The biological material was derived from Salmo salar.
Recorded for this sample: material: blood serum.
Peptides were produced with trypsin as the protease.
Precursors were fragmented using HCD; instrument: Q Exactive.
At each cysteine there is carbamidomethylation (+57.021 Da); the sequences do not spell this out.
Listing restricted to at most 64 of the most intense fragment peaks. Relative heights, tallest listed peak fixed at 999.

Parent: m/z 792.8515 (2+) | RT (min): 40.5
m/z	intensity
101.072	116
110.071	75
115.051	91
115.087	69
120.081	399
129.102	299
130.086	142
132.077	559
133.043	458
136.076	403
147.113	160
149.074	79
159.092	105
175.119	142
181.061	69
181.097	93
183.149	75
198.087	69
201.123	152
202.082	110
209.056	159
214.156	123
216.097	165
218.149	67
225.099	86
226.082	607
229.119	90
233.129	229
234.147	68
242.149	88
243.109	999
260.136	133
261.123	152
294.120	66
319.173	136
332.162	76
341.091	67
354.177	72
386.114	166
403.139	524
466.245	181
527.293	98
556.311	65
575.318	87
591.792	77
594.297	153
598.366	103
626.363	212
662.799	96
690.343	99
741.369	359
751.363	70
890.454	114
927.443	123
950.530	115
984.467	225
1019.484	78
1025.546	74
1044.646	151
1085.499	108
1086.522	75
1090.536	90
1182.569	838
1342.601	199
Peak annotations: 175.12 y1 | 319.17 y3 | 466.25 y4 | 594.30 y5 | 741.37 y6 | 927.44 y7 | 984.47 y8 | 1182.57 y10 | 591.79 y10++ | 1342.60 y11 | 243.11 b2 | 403.14 b3 | 662.80 y11-H2O++ | 225.10 b2-H2O | 226.08 b2-NH3 | 386.11 b3-NH3 | 101.07 immonium Q | 120.08 immonium F | 133.04 immonium C(cam) | 159.09 immonium W
Proposed sequence: NQCPTGWFQFGSR
Est. probability: 99%
Modifications: only the fixed ones | Elemental formula: C70H97N21O20S | Monoisotopic mass: 1583.6939 Da | Mass error: -3.5 ppm | Bond coverage: 9 of 12 | Order not shown by the fragments: N1-Q2, P4-T5, G11-S12